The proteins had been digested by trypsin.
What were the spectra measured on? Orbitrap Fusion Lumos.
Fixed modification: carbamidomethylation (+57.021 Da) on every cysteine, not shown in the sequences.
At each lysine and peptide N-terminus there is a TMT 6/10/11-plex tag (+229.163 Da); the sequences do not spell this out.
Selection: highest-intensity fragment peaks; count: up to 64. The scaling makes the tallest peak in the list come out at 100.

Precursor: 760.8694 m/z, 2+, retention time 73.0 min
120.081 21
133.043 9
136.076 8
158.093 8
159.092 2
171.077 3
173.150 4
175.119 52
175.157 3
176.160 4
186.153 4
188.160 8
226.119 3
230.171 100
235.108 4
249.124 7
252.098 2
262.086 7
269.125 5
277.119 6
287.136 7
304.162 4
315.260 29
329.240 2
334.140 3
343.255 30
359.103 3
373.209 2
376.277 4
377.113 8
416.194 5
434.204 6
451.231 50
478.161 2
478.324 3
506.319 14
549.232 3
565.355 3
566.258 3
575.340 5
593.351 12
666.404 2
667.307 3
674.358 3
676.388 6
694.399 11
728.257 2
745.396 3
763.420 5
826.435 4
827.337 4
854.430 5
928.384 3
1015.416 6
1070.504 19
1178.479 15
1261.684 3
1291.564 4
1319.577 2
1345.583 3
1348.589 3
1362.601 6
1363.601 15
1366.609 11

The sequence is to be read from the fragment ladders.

A neutral mass of 1519.724 Da follows from the precursor at m/z 760.8694 with charge 2+.

Here is the y series, read from the C-terminus and starting from water plus a proton (19.018):
y1 175.119: +156.101 = R
y2 304.162: +129.043 = E
y3 451.231: +147.069 = F
y4 566.258: +115.027 = D
y5 667.307: +101.049 = T
y6 827.337: +160.030 = C(+57.02)
y7 928.384: +101.047 = T
y8 1015.416: +87.032 = S
y9 1178.479: +163.063 = Y
Remaining mass between the last y ion and MH+: 342.25 = L/I with the terminal +229.16

b ladder (N-terminus first), start = proton (1.007):
b1 343.255: +342.248 = L/I with the terminal +229.16
b2 506.319: +163.064 = Y
b3 593.351: +87.032 = S
b4 694.399: +101.048 = T
b5 854.430: +160.031 = C(+57.02)
b7 1070.504: +216.074 = a gap that fits D + T, or E + S (order open)
Whole peptide (MH+, less water) minus the last b ion: 432.22 = a gap, not read here

The match is the peptide IYSTCTDFER. Its calculated mass is 1519.718 Da. The steps do not tell L from I, so the letters chosen there are not shown by the ladders.

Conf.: very strong, 99%
Marked peaks:
175.119	y1 +R
304.162	y2 +E
451.231	y3 +F
566.258	y4 +D
667.307	y5 +T
827.337	y6 +C
928.384	y7 +T
1015.416	y8 +S
1178.479	y9 +Y
343.255	b1 +I
506.319	b2 +Y
593.351	b3 +S
694.399	b4 +T
854.430	b5 +C
1070.504	b7 +TD
158.093	y1-NH3
287.136	y2-NH3
434.204	y3-NH3
549.232	y4-NH3
575.340	b3-H2O
676.388	b4-H2O
315.260	a1
478.324	a2
565.355	a3
666.404	a4
826.435	a5
249.124	FE-CO internal
262.086	TC internal
277.119	FE internal
359.103	CTD-H2O internal
377.113	CTD internal
478.161	TCTD internal
120.081	immonium F
133.043	immonium C(cam)
136.076	immonium Y
230.171	intact tag